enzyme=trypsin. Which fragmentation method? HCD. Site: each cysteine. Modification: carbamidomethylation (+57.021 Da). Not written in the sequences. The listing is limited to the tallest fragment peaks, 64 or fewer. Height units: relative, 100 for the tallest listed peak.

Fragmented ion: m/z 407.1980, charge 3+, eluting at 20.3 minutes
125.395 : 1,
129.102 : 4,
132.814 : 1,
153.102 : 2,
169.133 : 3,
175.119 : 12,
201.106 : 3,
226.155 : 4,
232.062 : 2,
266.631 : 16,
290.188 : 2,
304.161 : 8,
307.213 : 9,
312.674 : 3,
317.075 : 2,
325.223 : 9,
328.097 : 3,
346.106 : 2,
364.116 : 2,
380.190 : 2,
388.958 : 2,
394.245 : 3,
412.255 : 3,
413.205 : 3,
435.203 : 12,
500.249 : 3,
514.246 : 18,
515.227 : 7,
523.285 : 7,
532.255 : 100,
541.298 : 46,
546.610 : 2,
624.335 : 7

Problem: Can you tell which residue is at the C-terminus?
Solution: Arginine, symbol R.

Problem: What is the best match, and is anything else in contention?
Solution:
* KPVSEM(ox)PMER 0.99

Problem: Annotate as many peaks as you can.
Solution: 532.255 is y4 | 541.298 is b5 | 514.246 is y4-H2O | 266.631 is y4++ | 175.119 is y1 | 435.203 is y3 | 307.213 is b3-H2O | 325.223 is b3 | 304.161 is y2 | 515.227 is y4-NH3 | 523.285 is b5-H2O | 624.335 is b6-CH4SO | 226.155 is b2 | 413.205 is PVSE internal | 412.255 is b4 | 394.245 is b4-H2O | 346.106 is SEM(ox)-H2O internal | 364.116 is SEM(ox) internal

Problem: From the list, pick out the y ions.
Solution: y1, y2, y3 and y4.

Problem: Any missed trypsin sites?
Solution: No missed sites.